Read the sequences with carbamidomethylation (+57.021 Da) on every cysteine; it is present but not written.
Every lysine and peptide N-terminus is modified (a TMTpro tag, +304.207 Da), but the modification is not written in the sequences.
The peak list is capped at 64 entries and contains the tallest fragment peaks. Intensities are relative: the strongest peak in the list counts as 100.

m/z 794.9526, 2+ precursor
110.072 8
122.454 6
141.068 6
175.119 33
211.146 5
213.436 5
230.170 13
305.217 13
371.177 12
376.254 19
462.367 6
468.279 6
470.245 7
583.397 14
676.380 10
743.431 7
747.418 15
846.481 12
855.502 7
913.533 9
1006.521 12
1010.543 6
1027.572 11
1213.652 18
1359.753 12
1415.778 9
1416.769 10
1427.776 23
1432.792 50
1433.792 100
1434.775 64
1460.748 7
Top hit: AWNAVCPLVVR, probability 0.99
Bonds covered: 7 of 10
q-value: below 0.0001
Source protein: CYFIP-related Rac1 interactor A (Cyria, Q8BHZ0)
Annotated peaks: 175.119 = y1 | 305.217 = cleaved tag | 371.177 = internal CPL | 376.254 = b1 | 470.245 = internal VCPL | 583.397 = y5 | 676.380 = b3 | 743.431 = y6 | 747.418 = b4 | 846.481 = b5 | 913.533 = y8 | 1006.521 = b6 | 1010.543 = y9-NH3 | 1027.572 = y9 | 1213.652 = y10

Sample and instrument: Source organism: Mus musculus. Sample details: material: medial prefrontal cortex. The protease used was trypsin. MS/MS acquired on Orbitrap Fusion Lumos.